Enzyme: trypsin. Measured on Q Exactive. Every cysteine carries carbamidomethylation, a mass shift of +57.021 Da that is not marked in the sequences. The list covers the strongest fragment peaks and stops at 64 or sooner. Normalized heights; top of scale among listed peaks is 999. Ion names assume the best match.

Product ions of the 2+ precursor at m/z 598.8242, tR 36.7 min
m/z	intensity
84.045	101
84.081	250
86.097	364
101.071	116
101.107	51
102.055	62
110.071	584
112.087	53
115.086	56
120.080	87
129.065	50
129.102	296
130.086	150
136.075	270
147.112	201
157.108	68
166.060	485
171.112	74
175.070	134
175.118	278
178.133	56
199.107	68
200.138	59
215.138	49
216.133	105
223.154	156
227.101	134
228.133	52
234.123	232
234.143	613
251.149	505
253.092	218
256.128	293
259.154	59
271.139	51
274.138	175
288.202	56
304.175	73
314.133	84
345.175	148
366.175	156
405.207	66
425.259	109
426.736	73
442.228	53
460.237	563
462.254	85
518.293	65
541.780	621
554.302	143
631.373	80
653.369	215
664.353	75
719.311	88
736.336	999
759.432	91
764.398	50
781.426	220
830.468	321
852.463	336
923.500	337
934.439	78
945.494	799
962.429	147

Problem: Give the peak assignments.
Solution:
y1 175.118
y2 288.202
y3 425.259
y4 554.302
y5 653.369
y6 781.426
y7 852.463
y7^2+ 426.736
y8 923.500
y8^2+ 462.254
b2 175.070
b3 274.138
b4 345.175
y1-18 157.108
y6-17 764.398
b3-18 256.128
int. AAQ 271.139
int. VEH 366.175
imm E-18 84.045
imm L/I 86.097
imm Q 101.071
imm E 102.055
imm H 110.071
imm R-17 112.087

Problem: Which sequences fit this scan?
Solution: {"SSVAAQVEHLR": 0.99}

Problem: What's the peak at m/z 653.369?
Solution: Peak at m/z 653.369, assigned y5: the last 5 residues (VEHLR), charge 1+.

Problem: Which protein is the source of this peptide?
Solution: Argininosuccinate lyase (ASL, A0A671W5Y1), residues 511 to 521.

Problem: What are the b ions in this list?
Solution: b2, b3 and b4.

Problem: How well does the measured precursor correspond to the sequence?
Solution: The calculated m/z is 598.8227, so the error is +2.4 ppm.